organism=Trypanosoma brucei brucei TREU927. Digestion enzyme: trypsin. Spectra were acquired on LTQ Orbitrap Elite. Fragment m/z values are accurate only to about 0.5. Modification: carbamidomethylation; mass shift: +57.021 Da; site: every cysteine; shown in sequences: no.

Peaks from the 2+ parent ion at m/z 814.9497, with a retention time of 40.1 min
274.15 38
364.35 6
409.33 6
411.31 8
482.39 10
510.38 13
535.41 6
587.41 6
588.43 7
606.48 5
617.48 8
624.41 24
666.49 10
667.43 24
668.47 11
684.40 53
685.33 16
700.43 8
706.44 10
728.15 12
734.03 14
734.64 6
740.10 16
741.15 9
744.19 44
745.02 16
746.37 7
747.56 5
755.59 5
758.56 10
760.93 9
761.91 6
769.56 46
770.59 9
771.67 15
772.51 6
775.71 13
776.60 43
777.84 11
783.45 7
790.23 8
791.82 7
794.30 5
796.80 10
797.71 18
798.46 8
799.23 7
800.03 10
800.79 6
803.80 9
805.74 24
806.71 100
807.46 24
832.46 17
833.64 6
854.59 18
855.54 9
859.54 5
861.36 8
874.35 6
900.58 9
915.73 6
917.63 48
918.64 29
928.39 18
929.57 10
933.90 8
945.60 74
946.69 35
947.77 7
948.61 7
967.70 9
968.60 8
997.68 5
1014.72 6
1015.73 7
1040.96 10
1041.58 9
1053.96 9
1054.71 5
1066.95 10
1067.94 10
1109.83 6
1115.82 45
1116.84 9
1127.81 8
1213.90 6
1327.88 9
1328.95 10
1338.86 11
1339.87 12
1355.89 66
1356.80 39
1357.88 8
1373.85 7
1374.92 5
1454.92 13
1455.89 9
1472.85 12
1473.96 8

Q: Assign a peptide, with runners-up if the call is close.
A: RVCFVLGIPPSEVR
Posterior probability: 99%
Alternative assignments: none

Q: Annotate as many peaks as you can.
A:
  274.15 y_2 +VR
  587.41 y_5 +PSE
  684.40 y_6 +P
  797.71 y_7 +I
  854.59 y_8 +G
  967.70 y_9 +L
  1213.90 y_11 +FV
  1373.85 y_12 +C
  1472.85 y_13 +V
  775.71 b_6
  832.46 b_7 +G
  945.60 b_8 +I
  1355.89 b_12
  1454.92 b_13 +V
  666.49 y_6-H2O
  667.43 y_6-NH3
  758.56 b_6-NH3
  1338.86 b_12-NH3
  535.41 a_4
  1014.72 a_9
  728.15 b_13^2 or y_13-H2O^2
  668.47 y_6-NH3 iso1
  685.33 y_6 iso1
  833.64 b_7 iso1
  855.54 y_8 iso1
  946.69 b_8 iso1
  1339.87 b_12-NH3 iso1
  1356.80 b_12 iso1
  1374.92 y_12 iso1
  1455.89 b_13 iso1
  1473.96 y_13 iso1

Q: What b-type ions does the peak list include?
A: b6, b7, b8, b12 and b13.